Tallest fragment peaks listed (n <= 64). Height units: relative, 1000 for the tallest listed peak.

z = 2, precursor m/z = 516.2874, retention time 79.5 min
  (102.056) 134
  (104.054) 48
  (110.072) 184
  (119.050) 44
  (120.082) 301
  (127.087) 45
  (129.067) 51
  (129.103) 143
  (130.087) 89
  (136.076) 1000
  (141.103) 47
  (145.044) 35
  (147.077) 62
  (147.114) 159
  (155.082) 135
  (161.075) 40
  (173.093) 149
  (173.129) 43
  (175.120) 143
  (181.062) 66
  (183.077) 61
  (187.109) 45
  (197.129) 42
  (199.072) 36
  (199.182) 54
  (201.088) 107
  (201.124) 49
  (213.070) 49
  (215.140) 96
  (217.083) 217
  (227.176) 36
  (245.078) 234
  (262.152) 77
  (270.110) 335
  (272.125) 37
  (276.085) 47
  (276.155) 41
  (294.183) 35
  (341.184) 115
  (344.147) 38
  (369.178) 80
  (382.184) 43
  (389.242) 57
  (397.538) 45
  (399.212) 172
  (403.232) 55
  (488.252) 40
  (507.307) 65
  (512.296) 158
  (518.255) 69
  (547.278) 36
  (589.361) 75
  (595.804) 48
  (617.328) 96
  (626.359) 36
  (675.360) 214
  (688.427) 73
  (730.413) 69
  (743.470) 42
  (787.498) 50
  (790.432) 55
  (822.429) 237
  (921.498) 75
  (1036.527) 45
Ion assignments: 245.078 = b(2)+; 217.083 = a(2)+; 147.114 = y(1)+; 129.103 = y(1)-H2O+; 102.056 = Imm-E; 130.087 = y(1)-NH3+; 589.361 = y(5)+; 688.427 = y(6)+; 389.242 = y(3)+; 787.498 = y(7)+; 276.155 = y(2)+; 344.147 = b(3)+
Peptide: DEVVSILEK (prob. 99%)
PTMs: none | Formula: C45H78N10O17 | Precursor mass error: +5.4 ppm | Intensity explained: 20% | From protein: Eukaryotic translation initiation factor 3 subunit C (NIP1, Q5AML1) | Stretches of unproven order: D1-E2, S5-I6

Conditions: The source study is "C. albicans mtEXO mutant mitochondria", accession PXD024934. The sample under study is from Candida albicans. Experimental condition: material: isolated mitochondria; extract: FASP trypsin digest. Digestion of the proteins employed trypsin. Measured on LTQ Orbitrap Elite (HCD).